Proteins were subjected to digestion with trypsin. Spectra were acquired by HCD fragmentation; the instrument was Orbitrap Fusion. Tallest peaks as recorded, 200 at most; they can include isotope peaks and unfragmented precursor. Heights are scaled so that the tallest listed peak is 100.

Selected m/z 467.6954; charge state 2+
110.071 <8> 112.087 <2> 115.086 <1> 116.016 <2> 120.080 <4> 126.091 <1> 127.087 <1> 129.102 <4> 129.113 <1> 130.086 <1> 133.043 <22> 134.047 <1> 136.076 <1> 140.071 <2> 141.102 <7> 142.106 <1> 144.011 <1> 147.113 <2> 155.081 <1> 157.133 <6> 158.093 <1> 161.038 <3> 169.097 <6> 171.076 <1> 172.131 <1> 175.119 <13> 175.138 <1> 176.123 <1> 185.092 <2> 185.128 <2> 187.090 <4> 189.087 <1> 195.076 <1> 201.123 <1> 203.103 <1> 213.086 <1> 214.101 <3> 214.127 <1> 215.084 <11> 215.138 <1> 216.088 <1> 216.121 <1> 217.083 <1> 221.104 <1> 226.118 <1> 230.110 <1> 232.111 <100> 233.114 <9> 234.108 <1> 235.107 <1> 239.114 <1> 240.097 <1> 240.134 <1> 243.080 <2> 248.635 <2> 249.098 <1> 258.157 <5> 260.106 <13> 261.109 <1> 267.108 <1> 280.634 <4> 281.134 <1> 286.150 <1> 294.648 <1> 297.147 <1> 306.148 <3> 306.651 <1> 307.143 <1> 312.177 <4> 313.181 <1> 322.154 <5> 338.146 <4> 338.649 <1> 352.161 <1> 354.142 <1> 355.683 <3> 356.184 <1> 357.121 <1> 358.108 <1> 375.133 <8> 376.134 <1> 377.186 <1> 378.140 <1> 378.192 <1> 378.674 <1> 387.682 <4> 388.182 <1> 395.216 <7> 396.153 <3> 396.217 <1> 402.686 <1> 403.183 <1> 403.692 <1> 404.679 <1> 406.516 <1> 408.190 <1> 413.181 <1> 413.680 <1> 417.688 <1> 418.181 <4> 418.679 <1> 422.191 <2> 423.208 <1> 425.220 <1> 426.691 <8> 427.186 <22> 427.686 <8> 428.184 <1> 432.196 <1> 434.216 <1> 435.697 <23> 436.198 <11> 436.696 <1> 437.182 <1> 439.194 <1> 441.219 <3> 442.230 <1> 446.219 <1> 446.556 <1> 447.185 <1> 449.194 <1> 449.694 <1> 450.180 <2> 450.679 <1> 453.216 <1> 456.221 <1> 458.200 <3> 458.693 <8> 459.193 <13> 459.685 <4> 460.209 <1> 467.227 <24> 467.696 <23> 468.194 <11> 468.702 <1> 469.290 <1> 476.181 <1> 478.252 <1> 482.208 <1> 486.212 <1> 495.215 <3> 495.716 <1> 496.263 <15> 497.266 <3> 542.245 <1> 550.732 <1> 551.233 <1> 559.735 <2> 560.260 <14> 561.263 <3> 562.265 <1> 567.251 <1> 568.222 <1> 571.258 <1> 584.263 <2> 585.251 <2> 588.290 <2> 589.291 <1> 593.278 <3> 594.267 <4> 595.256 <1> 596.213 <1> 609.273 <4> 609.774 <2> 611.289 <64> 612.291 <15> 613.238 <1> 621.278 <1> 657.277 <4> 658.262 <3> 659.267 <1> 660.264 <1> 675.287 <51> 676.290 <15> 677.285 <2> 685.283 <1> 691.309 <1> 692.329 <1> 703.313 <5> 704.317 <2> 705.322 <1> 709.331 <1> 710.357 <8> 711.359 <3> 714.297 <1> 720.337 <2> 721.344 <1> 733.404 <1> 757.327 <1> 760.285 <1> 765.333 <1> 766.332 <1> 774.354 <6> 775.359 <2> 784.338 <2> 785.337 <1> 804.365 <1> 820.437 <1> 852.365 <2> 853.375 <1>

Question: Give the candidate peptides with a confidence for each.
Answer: C(cam)VDTHM(ox)R (confidence 99%)

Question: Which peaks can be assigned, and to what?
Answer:
175.119: y1+
322.154: y2+
560.260: y4+
280.634: y4++
675.287: y5+
338.146: y5++
774.354: y6+
387.682: y6++
260.106: b2+
375.133: b3+
476.181: b4+
613.238: b5+
158.093: y1-NH3+
258.157: y2-CH4SO+
395.216: y3-CH4SO+
496.263: y4-CH4SO+
542.245: y4-H2O+
248.635: y4-CH4SO++
611.289: y5-CH4SO+
657.277: y5-H2O+
658.262: y5-NH3+
306.148: y5-CH4SO++
710.357: y6-CH4SO+
757.327: y6-NH3+
355.683: y6-CH4SO++
378.674: y6-H2O++
357.121: b3-H2O+
133.043: a1+
232.111: a2+
435.697: parent-CH4SO++
458.693: parent-H2O++
467.696: parent++
189.087: int. DT-CO
217.083: int. DT
221.104: int. TH-H2O
239.114: int. TH
354.142: int. DTH
110.071: imm H
112.087: imm R-NH3
129.113: imm R
134.047: a1+ iso1
176.123: y1+ iso1
233.114: a2+ iso1
261.109: b2+ iso1
281.134: y4++ iso1
306.651: y5-CH4SO++ iso1
338.649: y5++ iso1
356.184: y6-CH4SO++ iso1
376.134: b3+ iso1
388.182: y6++ iso1
396.217: y3-CH4SO+ iso1
436.198: parent-CH4SO++ iso1
468.194: parent++ iso1
497.266: y4-CH4SO+ iso1
561.263: y4+ iso1
562.265: y4+ iso2
612.291: y5-CH4SO+ iso1
659.267: y5-NH3+ iso1
676.290: y5+ iso1
711.359: y6-CH4SO+ iso1
775.359: y6+ iso1

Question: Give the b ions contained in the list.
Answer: b2, b3, b4 and b5.